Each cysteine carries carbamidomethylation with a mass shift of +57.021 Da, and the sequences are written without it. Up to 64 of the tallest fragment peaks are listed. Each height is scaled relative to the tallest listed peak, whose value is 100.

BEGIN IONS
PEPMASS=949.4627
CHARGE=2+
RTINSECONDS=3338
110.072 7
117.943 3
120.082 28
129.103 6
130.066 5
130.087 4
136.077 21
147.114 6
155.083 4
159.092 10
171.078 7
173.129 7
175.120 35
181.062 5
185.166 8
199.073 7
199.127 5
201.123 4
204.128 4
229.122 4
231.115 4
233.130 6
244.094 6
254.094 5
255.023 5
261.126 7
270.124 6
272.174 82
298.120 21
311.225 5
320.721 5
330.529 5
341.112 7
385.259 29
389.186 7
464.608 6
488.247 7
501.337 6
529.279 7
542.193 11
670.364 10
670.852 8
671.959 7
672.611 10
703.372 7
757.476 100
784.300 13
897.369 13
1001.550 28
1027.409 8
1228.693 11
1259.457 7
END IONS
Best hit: [Gln->pyro-Glu]-QWEDQNIEDPFKIPR
P(correct): 0.99
PTMs: cyclisation to pyroglutamate on the N-terminus | Error: +5.4 ppm | Matched intensity: 61% | Stretches of unproven order: Q1-W2, E3-D4, E8-D9, P10-K12
Fragment ions:
y1	175.120
y2	272.174
y3	385.259
y6	757.476
y8	1001.550
y10	1228.693
b2	298.120
b4	542.193
b6	784.300
y11-NH3²⁺	670.364
a2	270.124
internal DQ	244.094
Imm-F	120.082
Imm-W	159.092

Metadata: The sample was prepared from Homo sapiens. Proteolytic enzyme: trypsin. The experiment used HCD for fragmentation.